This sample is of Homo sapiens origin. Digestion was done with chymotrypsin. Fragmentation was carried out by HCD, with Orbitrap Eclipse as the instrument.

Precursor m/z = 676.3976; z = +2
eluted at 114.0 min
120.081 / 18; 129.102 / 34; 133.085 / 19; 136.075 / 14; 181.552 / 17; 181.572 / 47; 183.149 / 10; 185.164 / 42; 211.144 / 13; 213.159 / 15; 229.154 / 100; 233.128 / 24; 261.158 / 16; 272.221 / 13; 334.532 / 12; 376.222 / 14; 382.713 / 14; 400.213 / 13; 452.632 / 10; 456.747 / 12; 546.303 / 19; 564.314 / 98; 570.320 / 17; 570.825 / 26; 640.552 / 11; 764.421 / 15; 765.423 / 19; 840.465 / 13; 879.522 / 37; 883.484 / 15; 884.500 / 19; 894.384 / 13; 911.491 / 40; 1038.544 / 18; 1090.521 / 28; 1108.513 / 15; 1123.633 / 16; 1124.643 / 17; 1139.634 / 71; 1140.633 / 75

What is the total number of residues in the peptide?
11 amino acid residues.

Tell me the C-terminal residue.
Leucine or isoleucine, symbol L/I.

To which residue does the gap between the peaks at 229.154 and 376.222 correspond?
The separation is 147.068, consistent with phenylalanine (F) at residue mass 147.068.

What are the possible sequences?
* LVPYPRIHFPL, probability 0.99

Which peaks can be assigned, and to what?
immonium F at 120.081 | immonium Y at 136.075 | a2 at 185.164 | y2-H2O at 211.144 | b2 at 213.159 | y2 at 229.154 | y3 at 376.222 | b5 at 570.320 | internal PYPRIH at 764.421 | y7 at 879.522 | b9 at 1123.633 | b9+i at 1124.643 | y9 at 1139.634 | y9+i at 1140.633